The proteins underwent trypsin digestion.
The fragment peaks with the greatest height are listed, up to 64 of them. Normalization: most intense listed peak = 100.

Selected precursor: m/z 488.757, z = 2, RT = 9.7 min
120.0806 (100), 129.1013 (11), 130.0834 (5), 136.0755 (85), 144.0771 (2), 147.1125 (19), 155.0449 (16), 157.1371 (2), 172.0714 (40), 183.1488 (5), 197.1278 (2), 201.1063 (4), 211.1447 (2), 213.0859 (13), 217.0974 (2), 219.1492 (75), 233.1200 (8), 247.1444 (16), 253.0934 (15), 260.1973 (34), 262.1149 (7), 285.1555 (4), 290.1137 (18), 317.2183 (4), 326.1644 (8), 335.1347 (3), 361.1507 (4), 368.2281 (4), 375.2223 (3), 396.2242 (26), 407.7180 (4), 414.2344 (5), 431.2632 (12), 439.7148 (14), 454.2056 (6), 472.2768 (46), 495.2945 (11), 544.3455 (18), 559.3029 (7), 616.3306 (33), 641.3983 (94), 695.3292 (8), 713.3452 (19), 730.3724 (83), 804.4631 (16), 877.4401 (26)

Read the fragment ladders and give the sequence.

Neutral precursor mass: 975.499 Da, from m/z 488.757 at charge 2+.

y ladder from the C-terminus, baseline water + proton = 19.018:
y1 147.1125: +128.0947 = K
y2 260.1973: +113.0848 = L/I
y3 375.2223: +115.0250 = D
y4 472.2768: +97.0545 = P
y5 559.3029: +87.0261 = S
y6 616.3306: +57.0277 = G
y7 730.3724: +114.0418 = N
y8 877.4401: +147.0677 = F
Step from the last y ion to MH+: 99.07 = V

For the matched peptide, VFNGSPDIK, the calculated mass is 975.503 Da. The ladders do not distinguish L from I.

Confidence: almost certain, 99%
Peak annotations: 120.0806: immonium F, 129.1013: y1-H2O, 144.0771: int NG-CO, 147.1125: y1, 172.0714: int NG, 213.0859: int PD, 219.1492: a2, 247.1444: b2, 260.1973: y2, 375.2223: y3, 472.2768: y4, 559.3029: y5, 616.3306: y6, 713.3452: y7-NH3, 730.3724: y7, 877.4401: y8